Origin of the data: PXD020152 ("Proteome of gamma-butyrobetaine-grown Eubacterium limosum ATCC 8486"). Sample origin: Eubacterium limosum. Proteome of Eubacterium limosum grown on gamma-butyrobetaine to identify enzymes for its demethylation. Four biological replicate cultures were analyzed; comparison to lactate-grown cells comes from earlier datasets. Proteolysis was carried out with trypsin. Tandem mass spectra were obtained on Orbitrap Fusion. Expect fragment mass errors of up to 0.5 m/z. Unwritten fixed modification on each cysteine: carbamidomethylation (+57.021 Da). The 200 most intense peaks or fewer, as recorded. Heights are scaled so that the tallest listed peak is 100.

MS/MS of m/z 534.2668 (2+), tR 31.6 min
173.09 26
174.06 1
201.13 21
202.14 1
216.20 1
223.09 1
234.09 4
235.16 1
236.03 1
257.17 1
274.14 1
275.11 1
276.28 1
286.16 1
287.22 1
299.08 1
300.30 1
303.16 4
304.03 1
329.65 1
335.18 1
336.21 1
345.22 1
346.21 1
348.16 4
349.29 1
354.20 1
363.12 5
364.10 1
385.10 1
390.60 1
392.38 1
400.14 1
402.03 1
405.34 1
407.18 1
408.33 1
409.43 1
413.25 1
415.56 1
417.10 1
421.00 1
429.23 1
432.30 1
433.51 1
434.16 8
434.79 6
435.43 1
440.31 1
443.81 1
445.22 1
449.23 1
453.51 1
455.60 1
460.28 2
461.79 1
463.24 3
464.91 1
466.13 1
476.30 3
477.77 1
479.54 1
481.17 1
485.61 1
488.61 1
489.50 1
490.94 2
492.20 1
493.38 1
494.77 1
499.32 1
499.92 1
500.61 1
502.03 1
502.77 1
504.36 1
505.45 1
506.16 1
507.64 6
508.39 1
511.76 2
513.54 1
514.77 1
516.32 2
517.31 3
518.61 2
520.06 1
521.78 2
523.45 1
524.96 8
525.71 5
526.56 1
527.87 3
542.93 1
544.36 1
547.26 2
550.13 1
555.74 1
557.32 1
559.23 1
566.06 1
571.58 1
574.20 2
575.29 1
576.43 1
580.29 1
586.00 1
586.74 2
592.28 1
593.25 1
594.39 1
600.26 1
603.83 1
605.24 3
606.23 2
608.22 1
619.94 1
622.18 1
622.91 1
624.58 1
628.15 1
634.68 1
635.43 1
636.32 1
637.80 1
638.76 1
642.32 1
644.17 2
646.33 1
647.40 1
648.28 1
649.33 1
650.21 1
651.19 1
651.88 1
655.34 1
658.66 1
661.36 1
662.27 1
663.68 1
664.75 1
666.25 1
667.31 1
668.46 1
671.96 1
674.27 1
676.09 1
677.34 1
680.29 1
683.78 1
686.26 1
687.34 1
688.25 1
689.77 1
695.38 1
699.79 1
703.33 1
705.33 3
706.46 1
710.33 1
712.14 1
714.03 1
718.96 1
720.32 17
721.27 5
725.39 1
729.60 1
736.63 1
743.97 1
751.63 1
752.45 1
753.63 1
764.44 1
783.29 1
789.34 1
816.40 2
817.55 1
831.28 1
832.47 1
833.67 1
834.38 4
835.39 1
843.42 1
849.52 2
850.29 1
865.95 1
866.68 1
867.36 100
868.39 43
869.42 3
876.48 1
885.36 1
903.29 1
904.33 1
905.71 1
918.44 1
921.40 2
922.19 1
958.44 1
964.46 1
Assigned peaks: y2+ +SK (234.09), y3+ +E (363.12), y4+ +L (476.30), y5+ +E (605.24), y5++ (303.16), y6+ +D (720.32), y7+ +F (867.36), y7++ (434.16), b2+ +SL (201.13), b3+ +F (348.16), b4+ +D (463.24), b6+ +EL (705.33), b7+ +E (834.38), a2+ (173.09), prec-H2O++ (524.96), y3+ isotope (364.10), y5+ isotope (606.23), b6+ isotope (706.46), y6+ isotope (721.27), b7+ isotope (835.39), y7+ isotope (868.39)
Peptide call: SLFDELESK, 0.99
Monoisotopic mass: 1066.5183 Da
Intensity explained: 68%
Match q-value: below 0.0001
Source protein: Dipeptidase (B2M23_18215, A0AAC9W4N5)
Residues: 412-420
Organism: Eubacterium limosum
Measured neutral mass: 1066.519 Da
Stretches of unproven order: S1-L2, S8-K9